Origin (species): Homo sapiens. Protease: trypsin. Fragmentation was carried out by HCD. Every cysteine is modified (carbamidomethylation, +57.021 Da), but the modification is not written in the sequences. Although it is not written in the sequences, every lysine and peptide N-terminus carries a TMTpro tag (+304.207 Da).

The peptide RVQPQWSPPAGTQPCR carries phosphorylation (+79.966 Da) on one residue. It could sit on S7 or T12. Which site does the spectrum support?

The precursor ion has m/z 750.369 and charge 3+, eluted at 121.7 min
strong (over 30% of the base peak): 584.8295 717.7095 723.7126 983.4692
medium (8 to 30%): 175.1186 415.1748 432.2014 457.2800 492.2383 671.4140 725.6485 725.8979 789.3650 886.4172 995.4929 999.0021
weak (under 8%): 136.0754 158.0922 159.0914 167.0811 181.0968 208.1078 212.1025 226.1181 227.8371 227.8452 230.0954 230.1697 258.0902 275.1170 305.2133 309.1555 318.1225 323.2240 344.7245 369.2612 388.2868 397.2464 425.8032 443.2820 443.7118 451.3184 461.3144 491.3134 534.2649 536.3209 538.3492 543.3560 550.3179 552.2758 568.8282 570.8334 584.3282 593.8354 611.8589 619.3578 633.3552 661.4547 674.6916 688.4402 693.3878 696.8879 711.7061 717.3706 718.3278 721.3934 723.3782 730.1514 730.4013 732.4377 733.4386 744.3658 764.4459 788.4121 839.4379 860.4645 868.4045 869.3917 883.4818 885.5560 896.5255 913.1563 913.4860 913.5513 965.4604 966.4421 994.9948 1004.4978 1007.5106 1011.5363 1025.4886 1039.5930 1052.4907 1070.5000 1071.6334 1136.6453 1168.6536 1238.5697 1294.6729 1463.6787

The modification is placed on S7, which gives RVQPQWS(+79.97)PPAGTQPCR. The modification must be on S7, not on T12, to fit y9^2 at 492.2383, y8 at 886.4172 and y9 at 983.4692.

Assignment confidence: confident
Explained peaks: 717.7095: p-H3PO4^3, 983.4692: y9, 584.8295: b7-H3PO4^2, 886.4172: y8, 415.1748: y3-NH3, 175.1186: y1, 671.4140: b3-NH3, 457.2800: b5^2, 432.2014: y3, 492.2383: y9^2, 789.3650: y7, 159.0914: imm W, 1168.6536: b7-H3PO4, 718.3278: y6, 226.1181: int. QP, 966.4421: y9-NH3, 305.2133: intact tag, 443.7118: y8^2, 1052.4907: y10-H3PO4, 1238.5697: y11-H3PO4, 318.1225: y2-NH3, 688.4402: b3, 258.0902: int. PC, 543.3560: b2-NH3, 913.5513: b5, 1463.6787: y13-H3PO4, 344.7245: b3^2, 550.3179: b6^2, 744.3658: p-H2O^3, 885.5560: a5, 896.5255: b5-NH3, 158.0922: y1-NH3, 869.3917: y8-NH3, 965.4604: y9-H2O, 230.0954: int. PC-CO, 860.4645: b13-H3PO4^2, 461.3144: b1, 633.3552: b8-H3PO4^2, 552.2758: int. PPAGTQ, 868.4045: y8-H2O